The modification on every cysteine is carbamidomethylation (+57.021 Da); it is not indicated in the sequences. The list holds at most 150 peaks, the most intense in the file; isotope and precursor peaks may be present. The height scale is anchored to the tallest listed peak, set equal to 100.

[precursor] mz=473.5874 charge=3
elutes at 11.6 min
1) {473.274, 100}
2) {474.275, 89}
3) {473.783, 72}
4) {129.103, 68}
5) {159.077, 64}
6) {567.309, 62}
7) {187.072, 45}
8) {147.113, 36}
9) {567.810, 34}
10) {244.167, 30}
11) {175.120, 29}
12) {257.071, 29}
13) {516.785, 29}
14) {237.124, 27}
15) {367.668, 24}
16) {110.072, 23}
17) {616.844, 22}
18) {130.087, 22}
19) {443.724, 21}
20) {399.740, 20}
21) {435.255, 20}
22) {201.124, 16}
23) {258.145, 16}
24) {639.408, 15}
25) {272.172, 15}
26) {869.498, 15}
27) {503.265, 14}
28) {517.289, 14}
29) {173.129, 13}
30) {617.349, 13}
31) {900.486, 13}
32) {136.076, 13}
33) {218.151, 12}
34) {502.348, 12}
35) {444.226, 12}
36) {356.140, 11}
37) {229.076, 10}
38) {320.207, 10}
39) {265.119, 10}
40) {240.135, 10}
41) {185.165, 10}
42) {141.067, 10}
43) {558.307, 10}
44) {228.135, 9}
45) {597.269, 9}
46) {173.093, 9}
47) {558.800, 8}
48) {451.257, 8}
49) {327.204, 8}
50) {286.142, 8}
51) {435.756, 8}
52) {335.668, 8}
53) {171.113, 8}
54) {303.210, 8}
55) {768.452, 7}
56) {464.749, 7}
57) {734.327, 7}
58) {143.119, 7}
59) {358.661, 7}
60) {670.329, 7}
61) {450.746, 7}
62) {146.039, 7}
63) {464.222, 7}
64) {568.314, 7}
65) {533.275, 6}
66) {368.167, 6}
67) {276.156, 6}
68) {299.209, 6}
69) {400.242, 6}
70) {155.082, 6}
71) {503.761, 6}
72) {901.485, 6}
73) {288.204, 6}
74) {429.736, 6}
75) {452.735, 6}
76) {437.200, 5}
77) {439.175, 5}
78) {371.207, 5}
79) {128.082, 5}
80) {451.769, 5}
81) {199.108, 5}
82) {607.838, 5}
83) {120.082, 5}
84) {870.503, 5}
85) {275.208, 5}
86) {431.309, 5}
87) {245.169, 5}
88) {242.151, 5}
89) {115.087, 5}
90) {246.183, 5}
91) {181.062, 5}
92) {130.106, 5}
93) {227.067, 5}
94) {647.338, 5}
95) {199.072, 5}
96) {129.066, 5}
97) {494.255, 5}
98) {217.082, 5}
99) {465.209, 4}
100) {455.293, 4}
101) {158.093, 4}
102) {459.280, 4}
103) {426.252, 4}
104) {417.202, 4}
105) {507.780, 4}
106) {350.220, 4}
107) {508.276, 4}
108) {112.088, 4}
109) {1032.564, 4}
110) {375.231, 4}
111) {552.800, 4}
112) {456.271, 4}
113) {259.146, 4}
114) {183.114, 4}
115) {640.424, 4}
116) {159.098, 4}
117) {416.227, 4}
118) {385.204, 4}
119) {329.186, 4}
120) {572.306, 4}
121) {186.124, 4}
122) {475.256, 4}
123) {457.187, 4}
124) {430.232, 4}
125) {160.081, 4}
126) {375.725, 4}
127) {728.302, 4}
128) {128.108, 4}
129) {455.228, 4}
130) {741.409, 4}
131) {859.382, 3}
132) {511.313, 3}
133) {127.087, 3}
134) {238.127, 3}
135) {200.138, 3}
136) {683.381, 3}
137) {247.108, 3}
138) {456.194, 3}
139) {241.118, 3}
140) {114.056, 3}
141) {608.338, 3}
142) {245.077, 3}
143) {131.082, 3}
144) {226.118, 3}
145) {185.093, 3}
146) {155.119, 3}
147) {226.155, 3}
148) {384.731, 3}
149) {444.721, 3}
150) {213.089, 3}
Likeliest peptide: DAVTYTEHAKRK - 0.99
Chemical formula: C61H99N19O20; Theoretical neutral mass: 1417.7314 Da; Error: +6.3 ppm; Matched intensity: 44%; Backbone bonds with an ion: 9 of 11; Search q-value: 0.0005; Protein match: Histone H4 (H4C1, P62805); Location: 69-80; Precursor neutral mass: 1417.740 Da
Peak annotations: 110.072 -> immonium H, 112.088 -> immonium R-NH3, 129.103 -> y1-H2O, 130.087 -> y1-NH3, 130.106 -> y1-H2O iso1, 136.076 -> immonium Y, 143.119 -> int. AV-CO, 147.113 -> y1, 159.077 -> a2, 160.081 -> a2 iso1, 171.113 -> int. AV, 173.129 -> int. VT-CO, 183.114 -> int. VT-H2O, 187.072 -> b2, 200.138 -> int. AK, 201.124 -> int. VT, 237.124 -> int. TY-CO, 238.127 -> int. TY-CO iso1, 247.108 -> int. TY-H2O, 258.145 -> a3, 259.146 -> a3 iso1, 265.119 -> int. TY, 286.142 -> b3, 320.207 -> y5++, 375.725 -> y6-H2O++, 384.731 -> y6++, 426.252 -> y7-H2O++, 431.309 -> y3, 435.255 -> y7++, 435.756 -> y7++ iso1, 502.348 -> y4, 507.780 -> y8-H2O++, 508.276 -> y8-H2O++ iso1, 516.785 -> y8++, 517.289 -> y8++ iso1, 558.307 -> y9-H2O++, 558.800 -> y9-NH3++, 567.309 -> y9++, 567.810 -> y9++ iso1, 568.314 -> y9++ iso2, 607.838 -> y10-H2O++, 608.338 -> y10-H2O++ iso1, 616.844 -> y10++, 617.349 -> y10++ iso1, 639.408 -> y5, 768.452 -> y6, 869.498 -> y7, 870.503 -> y7 iso1, 1032.564 -> y8

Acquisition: Species of origin: Homo sapiens. The digestion used trypsin. Recorded with HCD fragmentation (instrument: Q Exactive).